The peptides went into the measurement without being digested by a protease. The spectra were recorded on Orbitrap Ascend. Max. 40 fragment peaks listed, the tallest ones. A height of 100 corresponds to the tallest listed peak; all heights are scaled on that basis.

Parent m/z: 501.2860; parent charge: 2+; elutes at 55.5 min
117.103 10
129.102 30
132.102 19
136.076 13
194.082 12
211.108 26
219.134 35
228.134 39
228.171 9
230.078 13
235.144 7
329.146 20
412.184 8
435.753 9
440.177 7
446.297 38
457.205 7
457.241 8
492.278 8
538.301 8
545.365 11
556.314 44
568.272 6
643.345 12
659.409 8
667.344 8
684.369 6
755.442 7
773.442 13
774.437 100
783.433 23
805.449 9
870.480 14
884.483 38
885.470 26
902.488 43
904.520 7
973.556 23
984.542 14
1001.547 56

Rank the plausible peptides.
VQDNVKVSL [99%]

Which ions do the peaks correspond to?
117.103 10 unassigned
129.102 30 unassigned
132.102 19 y1
136.076 13 unassigned
194.082 12 unassigned
211.108 26 b2-NH3
219.134 35 y2
228.134 39 b2
228.171 9 int. VK
230.078 13 int. DN
235.144 7 unassigned
329.146 20 int. DNV
412.184 8 unassigned
435.753 9 unassigned
440.177 7 b4-NH3
446.297 38 y4
457.205 7 b4
457.241 8 int. DNVK
492.278 8 p-H2O++
538.301 8 unassigned
545.365 11 y5
556.314 44 unassigned
568.272 6 unassigned
643.345 12 unassigned
659.409 8 y6
667.344 8 b6-NH3
684.369 6 b6
755.442 7 a7
773.442 13 unassigned
774.437 100 y7
783.433 23 b7
805.449 9 unassigned
870.480 14 unassigned
884.483 38 y8-H2O
885.470 26 y8-NH3
902.488 43 y8
904.520 7 unassigned
973.556 23 unassigned
984.542 14 unassigned
1001.547 56 unassigned

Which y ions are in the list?
y1, y2, y4, y5, y6, y7 and y8.

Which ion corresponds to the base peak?
The peak at m/z 774.437 is y7: the last 7 residues (DNVKVSL), charge 1+.

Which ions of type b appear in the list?
b2, b4, b6 and b7.